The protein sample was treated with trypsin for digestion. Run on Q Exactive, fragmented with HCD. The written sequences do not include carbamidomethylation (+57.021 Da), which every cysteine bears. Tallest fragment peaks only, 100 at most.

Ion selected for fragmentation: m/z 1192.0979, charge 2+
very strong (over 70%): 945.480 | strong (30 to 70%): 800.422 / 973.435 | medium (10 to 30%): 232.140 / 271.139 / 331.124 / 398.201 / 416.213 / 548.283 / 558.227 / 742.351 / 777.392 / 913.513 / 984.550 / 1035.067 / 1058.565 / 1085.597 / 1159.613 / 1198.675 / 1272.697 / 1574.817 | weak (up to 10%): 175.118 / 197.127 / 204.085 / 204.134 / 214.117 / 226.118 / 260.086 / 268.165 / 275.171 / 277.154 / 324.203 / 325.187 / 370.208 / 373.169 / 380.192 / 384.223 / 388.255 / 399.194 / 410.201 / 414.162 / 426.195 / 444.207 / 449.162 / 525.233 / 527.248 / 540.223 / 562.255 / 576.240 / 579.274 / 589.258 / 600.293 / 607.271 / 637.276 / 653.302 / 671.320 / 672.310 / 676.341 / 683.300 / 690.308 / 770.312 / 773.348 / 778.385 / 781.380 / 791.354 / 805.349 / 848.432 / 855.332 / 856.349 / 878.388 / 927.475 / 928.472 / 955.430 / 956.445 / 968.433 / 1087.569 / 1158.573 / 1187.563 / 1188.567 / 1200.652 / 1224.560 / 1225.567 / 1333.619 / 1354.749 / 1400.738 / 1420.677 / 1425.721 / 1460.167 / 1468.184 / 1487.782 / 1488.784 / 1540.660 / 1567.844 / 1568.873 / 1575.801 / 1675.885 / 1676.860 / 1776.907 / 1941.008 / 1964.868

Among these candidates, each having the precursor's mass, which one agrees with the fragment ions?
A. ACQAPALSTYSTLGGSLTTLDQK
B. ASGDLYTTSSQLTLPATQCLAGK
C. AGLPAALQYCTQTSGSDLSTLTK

B, ASGDLYTTSSQLTLPATQCLAGK. Ion types: b and y; matched: 2 for A, 19 for B and 0 for C.

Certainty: 99%
Fragment assignments: y2 (204.134) | internal SGD (260.086) | y3 (275.171) | b4 (331.124) | internal SGDL (373.169) | y4 (388.255) | internal PATQ (398.201) | a5 (416.213) | b5-H2O (426.195) | b5 (444.207) | y5 (548.283) | a6 (579.274) | b6-H2O (589.258) | b6 (607.271) | internal PATQCL (671.320) | y6 (676.341) | b7-H2O (690.308) | y7 (777.392) | b8-H2O (791.354) | y8 (848.432) | b9-H2O (878.388) | y9-H2O (927.475) | y9 (945.480) | y10 (1058.565) | y11 (1159.613) | b12 (1224.560) | b12 isotope (1225.567) | y12 (1272.697) | y13 (1400.738) | b14-H2O (1420.677) | y14 (1487.782) | y14 isotope (1488.784) | y15 (1574.817) | y17 (1776.907)